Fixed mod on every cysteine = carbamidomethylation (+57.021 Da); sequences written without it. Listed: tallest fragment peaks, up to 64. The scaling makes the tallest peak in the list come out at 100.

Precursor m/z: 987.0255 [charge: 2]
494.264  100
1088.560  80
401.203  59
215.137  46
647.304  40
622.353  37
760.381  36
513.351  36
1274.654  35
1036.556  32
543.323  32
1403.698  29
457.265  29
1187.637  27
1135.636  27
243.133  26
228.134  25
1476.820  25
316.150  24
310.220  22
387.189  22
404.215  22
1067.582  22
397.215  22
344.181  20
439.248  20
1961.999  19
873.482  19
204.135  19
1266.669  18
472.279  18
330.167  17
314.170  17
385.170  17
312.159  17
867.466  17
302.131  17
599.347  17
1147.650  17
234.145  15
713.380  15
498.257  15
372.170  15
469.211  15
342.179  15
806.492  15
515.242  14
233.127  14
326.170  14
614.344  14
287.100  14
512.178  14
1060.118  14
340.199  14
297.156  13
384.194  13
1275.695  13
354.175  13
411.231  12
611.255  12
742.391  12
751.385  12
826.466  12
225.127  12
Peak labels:
y2 204.135
y4 404.215
y6 647.304
y7 760.381
y8 873.482
y9++ 494.264
y10 1088.560
y11 1187.637
y12 1274.654
y13 1403.698
b2 215.137
b4 457.265
y3-NH3 316.150
y4-NH3 387.189
y5-H2O 515.242
b4-H2O 439.248
b8-H2O 867.466
int. TIE-H2O 326.170
int. LES 330.167
int. TIE 344.181
Candidate: ITIELESVTNLLNEAEGK
Reliability: high
Molecular formula: C85H145N21O32
Monoisotopic mass: 1972.0365 Da
Share of listed intensity explained: 43%
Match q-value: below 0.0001
Order not shown by the fragments: I1-T2, I3-E4, N13-E14, A15-E16, G17-K18

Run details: The sample originates from Oncorhynchus mykiss. Sample conditions: material: posterior intestinal mucosa; treatment: Yersinia ruckeri biotype 1 (CSF007-82) bath exposure; time: 3 days post exposure; extract: FASP tryptic digest. The digest was prepared with trypsin. Instrument: TripleTOF 5600.